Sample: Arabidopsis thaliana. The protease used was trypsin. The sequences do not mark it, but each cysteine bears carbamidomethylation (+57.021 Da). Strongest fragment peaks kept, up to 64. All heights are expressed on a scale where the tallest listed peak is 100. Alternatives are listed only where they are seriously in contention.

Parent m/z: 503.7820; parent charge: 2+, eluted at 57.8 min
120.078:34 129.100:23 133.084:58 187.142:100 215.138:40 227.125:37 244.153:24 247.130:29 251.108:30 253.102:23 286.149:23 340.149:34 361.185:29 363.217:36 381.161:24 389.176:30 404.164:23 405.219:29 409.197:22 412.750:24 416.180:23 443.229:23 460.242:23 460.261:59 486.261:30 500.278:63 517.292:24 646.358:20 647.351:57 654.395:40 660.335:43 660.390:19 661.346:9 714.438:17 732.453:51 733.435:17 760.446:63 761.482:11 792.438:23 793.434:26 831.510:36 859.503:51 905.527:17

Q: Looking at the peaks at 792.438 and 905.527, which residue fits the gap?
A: gap=113.089; residue=leucine or isoleucine (L/I); residue mass=113.084

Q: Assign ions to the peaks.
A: imm. F (120.078), a2 (187.142), b2 (215.138), y2 (247.130), b4 (500.278), y5-NH3 (646.358), b5 (647.351), b6 (760.446), y6 (792.438), a7 (831.510), b7 (859.503), y7 (905.527)

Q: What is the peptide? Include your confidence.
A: TIERFLVE (near certain)

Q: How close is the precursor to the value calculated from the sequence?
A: Taking 503.7820 as the calculated m/z, the error equals 0.0 ppm.

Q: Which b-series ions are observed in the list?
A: b2, b4, b5, b6 and b7.

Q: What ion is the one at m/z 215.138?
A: m/z 215.138 is due to b2, that is, the first 2 residues (TI), charge 1+.